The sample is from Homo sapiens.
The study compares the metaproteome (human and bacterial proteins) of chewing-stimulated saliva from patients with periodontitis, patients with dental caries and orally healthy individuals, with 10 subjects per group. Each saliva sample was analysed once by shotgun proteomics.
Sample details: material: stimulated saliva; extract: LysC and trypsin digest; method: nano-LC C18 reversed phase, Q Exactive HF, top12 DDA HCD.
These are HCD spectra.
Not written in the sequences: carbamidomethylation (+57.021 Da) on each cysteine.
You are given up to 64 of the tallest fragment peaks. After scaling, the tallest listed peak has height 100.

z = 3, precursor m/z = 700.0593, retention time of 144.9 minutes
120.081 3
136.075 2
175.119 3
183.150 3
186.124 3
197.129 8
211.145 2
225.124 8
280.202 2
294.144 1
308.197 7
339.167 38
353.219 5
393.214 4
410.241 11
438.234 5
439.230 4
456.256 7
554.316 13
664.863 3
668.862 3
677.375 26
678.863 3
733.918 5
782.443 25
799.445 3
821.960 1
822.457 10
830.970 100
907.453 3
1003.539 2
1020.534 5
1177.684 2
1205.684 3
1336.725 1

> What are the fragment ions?
y1 at 175.119, y4 at 456.256, y7 at 799.445, y9 at 1003.539, y12(2+) at 677.375, y13(2+) at 733.918, y14(2+) at 782.443, y15(2+) at 830.970, b2 at 225.124, b3 at 339.167, b4 at 438.234, b15(2+) at 821.960, y4-NH3 at 439.230, y12-NH3 at 1336.725, y12-NH3(2+) at 668.862, y15-NH3(2+) at 822.457, a2 at 197.129, a4 at 410.241, int(PL-CO) at 183.150, int(PL) at 211.145, int(PPL) at 308.197, Imm-F at 120.081

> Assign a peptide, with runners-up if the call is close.
[Gln->pyro-Glu]-QLNVPPLPPRGFPFVPPSR [0.99]

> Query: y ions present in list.
y1, y4, y7, y9, y12, y13, y14 and y15.

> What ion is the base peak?
m/z 830.970, ion y15(2+), the last 15 residues (PPLPPRGFPFVPPSR), charge 2+.

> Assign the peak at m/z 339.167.
The peak at m/z 339.167 belongs to b3, i.e. the first 3 residues (QLN), charge 1+.